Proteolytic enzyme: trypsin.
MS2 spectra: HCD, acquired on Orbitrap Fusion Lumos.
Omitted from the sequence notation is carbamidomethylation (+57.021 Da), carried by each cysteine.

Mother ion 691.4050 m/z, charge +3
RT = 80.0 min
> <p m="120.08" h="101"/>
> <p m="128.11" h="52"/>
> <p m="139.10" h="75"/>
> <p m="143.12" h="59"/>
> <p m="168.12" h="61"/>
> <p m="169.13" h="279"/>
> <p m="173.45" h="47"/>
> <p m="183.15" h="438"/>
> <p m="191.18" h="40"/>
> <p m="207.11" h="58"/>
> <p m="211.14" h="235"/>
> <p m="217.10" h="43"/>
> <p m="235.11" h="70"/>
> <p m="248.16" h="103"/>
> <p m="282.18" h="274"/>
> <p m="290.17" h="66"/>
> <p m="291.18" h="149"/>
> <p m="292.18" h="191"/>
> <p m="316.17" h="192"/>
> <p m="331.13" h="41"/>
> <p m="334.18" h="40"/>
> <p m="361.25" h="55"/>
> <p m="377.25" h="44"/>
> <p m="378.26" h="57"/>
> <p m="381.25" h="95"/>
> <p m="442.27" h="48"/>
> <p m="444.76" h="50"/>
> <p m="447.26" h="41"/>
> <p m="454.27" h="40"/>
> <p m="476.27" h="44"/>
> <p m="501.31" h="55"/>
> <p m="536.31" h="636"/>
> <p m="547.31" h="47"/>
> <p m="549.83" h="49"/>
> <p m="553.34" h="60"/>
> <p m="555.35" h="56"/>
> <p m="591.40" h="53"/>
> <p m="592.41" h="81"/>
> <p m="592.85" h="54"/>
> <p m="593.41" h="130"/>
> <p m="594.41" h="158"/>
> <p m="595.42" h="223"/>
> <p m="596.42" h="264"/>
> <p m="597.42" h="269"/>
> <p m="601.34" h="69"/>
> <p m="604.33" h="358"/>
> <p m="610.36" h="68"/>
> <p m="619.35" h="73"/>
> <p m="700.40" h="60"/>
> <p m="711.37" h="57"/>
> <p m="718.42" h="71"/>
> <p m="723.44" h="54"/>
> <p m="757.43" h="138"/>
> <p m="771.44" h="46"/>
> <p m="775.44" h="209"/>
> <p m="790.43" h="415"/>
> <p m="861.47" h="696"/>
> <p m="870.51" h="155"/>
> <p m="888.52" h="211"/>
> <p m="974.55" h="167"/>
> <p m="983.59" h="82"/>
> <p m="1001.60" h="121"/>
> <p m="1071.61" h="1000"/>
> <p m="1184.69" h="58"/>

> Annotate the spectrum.
mz,ion
1071.61,y11
861.47,y9
536.31,y11++
183.15,internal LP-CO
790.43,y8
604.33,y6
282.18,internal PIA
211.14,internal LP
888.52,b9
775.44,b8
316.17,b3-H2O
974.55,y10
870.51,b9-H2O
757.43,b8-H2O
1001.60,b10
248.16,y2
120.08,imm F
381.25,internal GLLP
983.59,b10-H2O
619.35,b6
718.42,b7
235.11,b2
601.34,b6-H2O
700.40,b7-H2O
207.11,a2
1184.69,y12
361.25,y3
592.85,y12++
547.31,y5
476.27,y4
217.10,b2-H2O
447.26,b4
331.13,internal SGAD
334.18,b3

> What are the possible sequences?
FSVLTAVGLLPIAVSGADITK
Probability: 99%